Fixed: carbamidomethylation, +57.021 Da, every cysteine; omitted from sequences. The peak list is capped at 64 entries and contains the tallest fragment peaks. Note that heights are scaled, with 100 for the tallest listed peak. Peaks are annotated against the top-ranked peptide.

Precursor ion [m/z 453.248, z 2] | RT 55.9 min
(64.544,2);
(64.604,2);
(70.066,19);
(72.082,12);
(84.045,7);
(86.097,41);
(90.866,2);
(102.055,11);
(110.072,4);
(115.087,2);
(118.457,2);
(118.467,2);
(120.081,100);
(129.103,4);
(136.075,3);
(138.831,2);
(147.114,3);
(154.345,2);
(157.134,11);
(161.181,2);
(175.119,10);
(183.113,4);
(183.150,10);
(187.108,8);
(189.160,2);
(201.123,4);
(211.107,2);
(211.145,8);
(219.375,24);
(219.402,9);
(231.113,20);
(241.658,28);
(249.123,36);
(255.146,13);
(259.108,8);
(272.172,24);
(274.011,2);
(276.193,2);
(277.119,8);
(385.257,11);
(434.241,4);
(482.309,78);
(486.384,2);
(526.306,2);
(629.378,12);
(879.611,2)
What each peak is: 175.119 (y(1)); 272.172 (y(2)); 385.257 (y(3)); 482.309 (y(4)); 241.658 (y(4)(2+)); 629.378 (y(5)); 277.119 (b(2)); 255.146 (y(2)-NH3); 259.108 (b(2)-H2O); 102.055 (a(1)); 249.123 (a(2)); 183.150 (internal-PL-CO); 211.145 (internal-PL); 70.066 (immonium P); 84.045 (immonium E-H2O); 86.097 (immonium L/I); 120.081 (immonium F)
Candidate sequences:
#1 EFFPLPR - 0.99
Chemical formula: C45H64N10O10
Intensity explained: 75%
Cleavages seen: 5 of 6
From protein: LD37516p (Dmel\CG11771, Q9VC06)
Residues: 395-401
Neutral mass: 904.481 Da

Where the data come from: Sample species: Drosophila melanogaster. Experimental condition: material: flight muscle. Proteolysis was carried out with trypsin. Instrument: Q Exactive HF (fragmentation by HCD).